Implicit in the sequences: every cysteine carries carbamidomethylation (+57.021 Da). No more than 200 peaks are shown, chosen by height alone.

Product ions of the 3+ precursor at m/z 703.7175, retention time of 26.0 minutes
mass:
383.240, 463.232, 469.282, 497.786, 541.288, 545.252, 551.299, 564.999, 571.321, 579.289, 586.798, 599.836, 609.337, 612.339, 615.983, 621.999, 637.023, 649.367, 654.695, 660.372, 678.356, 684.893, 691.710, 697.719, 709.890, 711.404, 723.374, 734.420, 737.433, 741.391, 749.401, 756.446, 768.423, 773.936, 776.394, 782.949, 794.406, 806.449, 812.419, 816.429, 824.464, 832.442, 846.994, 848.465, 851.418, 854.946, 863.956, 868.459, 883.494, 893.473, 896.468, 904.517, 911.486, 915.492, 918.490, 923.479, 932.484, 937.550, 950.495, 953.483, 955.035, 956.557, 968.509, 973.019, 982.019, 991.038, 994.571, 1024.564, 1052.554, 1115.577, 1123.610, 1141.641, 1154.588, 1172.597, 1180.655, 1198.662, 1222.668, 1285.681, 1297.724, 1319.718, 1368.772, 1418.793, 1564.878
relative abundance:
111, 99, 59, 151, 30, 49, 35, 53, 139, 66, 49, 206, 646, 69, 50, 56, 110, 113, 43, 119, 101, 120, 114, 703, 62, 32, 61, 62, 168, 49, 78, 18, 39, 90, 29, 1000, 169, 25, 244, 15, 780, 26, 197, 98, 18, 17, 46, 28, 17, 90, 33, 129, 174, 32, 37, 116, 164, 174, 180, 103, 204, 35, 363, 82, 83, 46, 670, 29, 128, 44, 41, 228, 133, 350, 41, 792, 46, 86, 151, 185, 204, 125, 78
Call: EATDKPVAVGFGISKPEHVK
Match probability: 0.99
Other possibilities: none in contention
Elemental formula: C95H153N25O29; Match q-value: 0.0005; Observed mass: 2108.131 Da; Order not shown by the fragments: E1-A2, P16-E17
Peak assignments: [(383.24, "y3 +HVK"), (609.34, "y5 +PE"), (737.43, "y6 +K"), (824.46, "y7 +S"), (937.55, "y8 +I"), (469.28, "y8^2+"), (994.57, "y9 +G"), (497.79, "y9^2+"), (1141.64, "y10 +F"), (571.32, "y10^2+"), (1198.66, "y11 +G"), (599.84, "y11^2+"), (1297.72, "y12 +V"), (649.37, "y12^2+"), (1368.77, "y13 +A"), (684.89, "y13^2+"), (734.42, "y14^2+ +V"), (1564.88, "y15 +P"), (782.95, "y15^2+"), (846.99, "y16^2+ +K"), (904.52, "y17^2+ +D"), (955.04, "y18^2+ +T"), (637.02, "y18^3+"), (545.25, "b5"), (812.42, "b8 +PVA"), (911.49, "b9 +V"), (968.51, "b10 +G"), (1115.58, "b11 +F"), (1172.60, "b12 +G"), (586.80, "b12^2+"), (1285.68, "b13 +I"), (863.96, "b17^2+"), (932.48, "b18^2+ +H"), (982.02, "b19^2+ +V"), (806.45, "y7-H2O"), (1180.66, "y11-H2O"), (773.94, "y15-H2O^2+"), (723.37, "b7-H2O"), (794.41, "b8-H2O"), (893.47, "b9-H2O"), (950.50, "b10-H2O"), (1154.59, "b12-H2O"), (678.36, "b14-NH3^2+"), (854.95, "b17-H2O^2+"), (923.48, "b18-H2O^2+"), (973.02, "b19-H2O^2+"), (883.49, "a9"), (697.72, "prec-H2O^3+"), (463.23, "int PEHV")]

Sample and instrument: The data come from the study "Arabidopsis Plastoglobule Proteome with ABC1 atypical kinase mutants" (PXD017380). This sample is of Arabidopsis thaliana origin. Sample details: strain: Col-0; time: 2.5 weeks growth; medium: soil, 16 hour photoperiod. The peptides result from digestion with trypsin. Data acquired on Q Exactive.